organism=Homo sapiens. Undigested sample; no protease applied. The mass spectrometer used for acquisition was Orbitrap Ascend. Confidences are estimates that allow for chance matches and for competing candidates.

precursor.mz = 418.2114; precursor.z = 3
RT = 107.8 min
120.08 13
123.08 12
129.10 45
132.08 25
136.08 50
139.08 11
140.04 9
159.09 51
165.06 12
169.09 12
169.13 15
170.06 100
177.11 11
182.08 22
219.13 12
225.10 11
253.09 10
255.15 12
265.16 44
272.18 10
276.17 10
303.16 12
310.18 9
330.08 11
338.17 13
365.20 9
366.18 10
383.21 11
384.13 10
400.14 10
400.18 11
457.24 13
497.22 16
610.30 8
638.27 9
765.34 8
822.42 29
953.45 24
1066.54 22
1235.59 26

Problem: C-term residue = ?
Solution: Tyrosine (Y)

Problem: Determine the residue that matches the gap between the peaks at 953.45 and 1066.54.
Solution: The residue mass of leucine or isoleucine (L/I) is 113.08, which matches the gap of 113.09.

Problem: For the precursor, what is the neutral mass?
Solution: Mass (neutral) 1251.612 Da, computed as (m/z − 1.00728) × 3.

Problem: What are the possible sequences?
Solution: WLMDHIFKY 99%

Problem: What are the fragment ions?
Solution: F immonium 120.08, Y immonium 136.08, W immonium 159.09, y1 182.08, a2 272.18, y2 310.18, internal DHI 366.18, internal MDH 384.13, y3 457.24, internal LMDH 497.22, y6 822.42, y7 953.45, y8 1066.54

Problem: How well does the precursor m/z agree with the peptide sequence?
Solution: The calculated m/z comes out at 418.2110, for an error of +1.1 ppm.

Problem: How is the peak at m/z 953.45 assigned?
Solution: m/z 953.45 is assigned as y7, that is, the last 7 residues (MDHIFKY), charge 1+.

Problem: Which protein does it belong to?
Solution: Acyl-CoA:lysophosphatidylglycerol acyltransferase 1 (LPGAT1, Q92604), residues 126 to 134.

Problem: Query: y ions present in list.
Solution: y1, y2, y3, y6, y7 and y8.